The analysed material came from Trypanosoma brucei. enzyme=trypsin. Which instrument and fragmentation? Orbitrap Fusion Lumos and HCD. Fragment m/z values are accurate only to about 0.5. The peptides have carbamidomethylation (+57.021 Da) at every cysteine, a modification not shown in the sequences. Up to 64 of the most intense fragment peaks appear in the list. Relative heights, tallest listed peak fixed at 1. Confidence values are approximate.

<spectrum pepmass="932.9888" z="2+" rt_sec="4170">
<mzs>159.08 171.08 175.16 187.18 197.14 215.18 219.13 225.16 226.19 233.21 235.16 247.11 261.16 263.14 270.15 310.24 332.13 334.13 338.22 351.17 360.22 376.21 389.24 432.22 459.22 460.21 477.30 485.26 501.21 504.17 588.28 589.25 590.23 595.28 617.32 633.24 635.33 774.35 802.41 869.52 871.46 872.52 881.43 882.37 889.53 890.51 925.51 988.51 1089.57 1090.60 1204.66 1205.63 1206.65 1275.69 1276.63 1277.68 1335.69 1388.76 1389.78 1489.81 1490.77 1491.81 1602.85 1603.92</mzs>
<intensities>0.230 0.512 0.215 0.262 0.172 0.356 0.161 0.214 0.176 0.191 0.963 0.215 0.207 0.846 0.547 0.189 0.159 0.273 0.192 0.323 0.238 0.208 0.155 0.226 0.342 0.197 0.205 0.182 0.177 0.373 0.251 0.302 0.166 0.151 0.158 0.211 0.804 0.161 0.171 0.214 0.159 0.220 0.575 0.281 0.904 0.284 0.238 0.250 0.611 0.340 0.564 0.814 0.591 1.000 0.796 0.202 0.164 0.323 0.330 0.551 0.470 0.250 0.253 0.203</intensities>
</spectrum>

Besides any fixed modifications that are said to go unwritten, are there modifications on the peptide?
No reportable modification.

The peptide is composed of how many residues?
16 residues in total.

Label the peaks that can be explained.
| m/z | ion |
|---|---|
| 175.16 | y1 |
| 235.16 | a2 |
| 263.14 | b2 |
| 338.22 | y2 |
| 376.21 | b3 |
| 459.22 | b4-H2O |
| 477.30 | b4 |
| 501.21 | y3 |
| 588.28 | y4 |
| 802.41 | y6 |
| 871.46 | y7-H2O |
| 872.52 | y7-NH3 |
| 889.53 | y7 |
| 890.51 | y7 isotope |
| 988.51 | y8 |
| 1089.57 | y9 |
| 1090.60 | y9 isotope |
| 1204.66 | y10 |
| 1275.69 | y11 |
| 1276.63 | y11 isotope |
| 1388.76 | y12 |
| 1389.78 | y12 isotope |
| 1489.81 | y13 |
| 1490.77 | y13 isotope |
| 1602.85 | y14 |
| 1603.92 | y14 isotope |

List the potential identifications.
YVITLADTVSTLSYYR (firm)

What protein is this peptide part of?
DNA-directed DNA polymerase (Tb11.02.0770, Q386I5), residues 1037 to 1052.

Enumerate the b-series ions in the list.
b2, b3 and b4.

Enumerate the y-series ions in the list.
y1, y2, y3, y4, y6, y7, y8, y9, y10, y11, y12, y13 and y14.

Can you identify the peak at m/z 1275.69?
Ion y11 is the peak at m/z 1275.69: the last 11 residues (ADTVSTLSYYR), charge 1+.